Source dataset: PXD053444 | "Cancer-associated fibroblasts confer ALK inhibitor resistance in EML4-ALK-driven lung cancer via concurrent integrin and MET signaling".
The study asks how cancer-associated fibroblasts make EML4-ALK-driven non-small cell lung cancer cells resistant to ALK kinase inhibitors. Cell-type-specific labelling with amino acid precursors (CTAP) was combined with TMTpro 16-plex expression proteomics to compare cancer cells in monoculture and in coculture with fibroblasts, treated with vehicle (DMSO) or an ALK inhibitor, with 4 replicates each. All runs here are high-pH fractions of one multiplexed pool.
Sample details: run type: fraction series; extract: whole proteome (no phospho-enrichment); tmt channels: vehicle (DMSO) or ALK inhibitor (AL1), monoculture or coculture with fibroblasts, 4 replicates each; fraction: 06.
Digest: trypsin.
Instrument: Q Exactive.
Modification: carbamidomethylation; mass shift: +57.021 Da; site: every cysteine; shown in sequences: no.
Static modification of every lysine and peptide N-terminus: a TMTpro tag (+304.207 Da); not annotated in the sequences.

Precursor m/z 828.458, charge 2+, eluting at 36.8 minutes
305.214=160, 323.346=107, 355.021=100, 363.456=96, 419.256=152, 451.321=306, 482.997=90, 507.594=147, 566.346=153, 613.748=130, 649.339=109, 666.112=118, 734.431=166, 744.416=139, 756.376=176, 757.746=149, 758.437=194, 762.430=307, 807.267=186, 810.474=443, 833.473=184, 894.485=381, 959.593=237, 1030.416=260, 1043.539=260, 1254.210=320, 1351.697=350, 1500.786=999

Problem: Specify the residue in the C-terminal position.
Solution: K, that is, lysine.

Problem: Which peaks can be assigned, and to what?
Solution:
- 451.321: y1 +K
- 566.346: y2 +D
- 894.485: y5 +AQE
- 419.256: b1 +N
- 649.339: b3 +ET
- 762.430: b4 +I
- 833.473: b5 +A
- 744.416: b4-H2O
- 734.431: a4
- 305.214: intact tag

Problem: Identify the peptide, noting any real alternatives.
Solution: NETIAQEDK
Estimated confidence: firm, 99%

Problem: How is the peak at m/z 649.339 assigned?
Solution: The ion b3 gives the peak at m/z 649.339; it corresponds to the first 3 residues (NET), charge 1+.

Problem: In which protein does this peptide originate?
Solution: Nuclear pore complex protein Nup133 (NUP133, Q8WUM0), residues 510 to 518.

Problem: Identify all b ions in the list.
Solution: b1, b3, b4 and b5.